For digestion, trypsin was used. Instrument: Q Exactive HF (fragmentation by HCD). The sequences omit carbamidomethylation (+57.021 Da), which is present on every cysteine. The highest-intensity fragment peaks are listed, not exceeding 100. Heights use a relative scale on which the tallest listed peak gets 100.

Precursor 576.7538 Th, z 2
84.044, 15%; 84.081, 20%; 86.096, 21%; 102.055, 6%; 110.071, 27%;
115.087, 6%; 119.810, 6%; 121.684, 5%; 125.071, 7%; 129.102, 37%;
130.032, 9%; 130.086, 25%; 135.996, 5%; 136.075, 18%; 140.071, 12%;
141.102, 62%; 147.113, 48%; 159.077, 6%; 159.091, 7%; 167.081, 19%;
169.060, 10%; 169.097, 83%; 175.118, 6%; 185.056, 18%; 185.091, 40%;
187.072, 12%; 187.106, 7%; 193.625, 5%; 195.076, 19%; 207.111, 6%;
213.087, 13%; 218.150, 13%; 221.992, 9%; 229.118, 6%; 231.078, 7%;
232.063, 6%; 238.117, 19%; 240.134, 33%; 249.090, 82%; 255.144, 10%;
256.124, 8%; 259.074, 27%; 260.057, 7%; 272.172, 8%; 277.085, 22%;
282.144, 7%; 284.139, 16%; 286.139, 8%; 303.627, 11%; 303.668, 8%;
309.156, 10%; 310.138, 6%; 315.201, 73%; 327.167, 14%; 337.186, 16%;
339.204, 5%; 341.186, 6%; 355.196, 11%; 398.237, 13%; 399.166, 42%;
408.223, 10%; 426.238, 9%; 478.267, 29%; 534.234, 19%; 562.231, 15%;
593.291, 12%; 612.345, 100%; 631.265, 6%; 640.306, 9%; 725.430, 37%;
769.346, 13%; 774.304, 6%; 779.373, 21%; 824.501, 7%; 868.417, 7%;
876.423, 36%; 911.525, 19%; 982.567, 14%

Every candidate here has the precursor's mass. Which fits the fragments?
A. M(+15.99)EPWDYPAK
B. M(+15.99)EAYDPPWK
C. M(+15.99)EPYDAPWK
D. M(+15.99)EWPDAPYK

Option A.

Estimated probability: 99%
Assigned peaks:
84.044,E-H2O immonium
84.081,K-NH3 immonium
102.055,E immonium
129.102,y1-H2O
130.086,y1-NH3
136.075,Y immonium
147.113,y1
159.091,W immonium
213.087,b2-CH4SO
218.150,y2
249.090,a2
259.074,b2-H2O
277.085,b2
310.138,b3-CH4SO
315.201,y3
399.166,internal-PWD
478.267,y4
562.231,internal-PWDY
593.291,y5
774.304,b6-CH4SO
779.373,y6
876.423,y7
Looks chimeric with: APASVLPAATPR (2+, m/z 575.83): b2 169.097, y1 175.118, b3 240.134, y2 272.172, b4 327.167, y6 612.345, y7 725.430, y8 824.501, y9 911.525, y10 982.567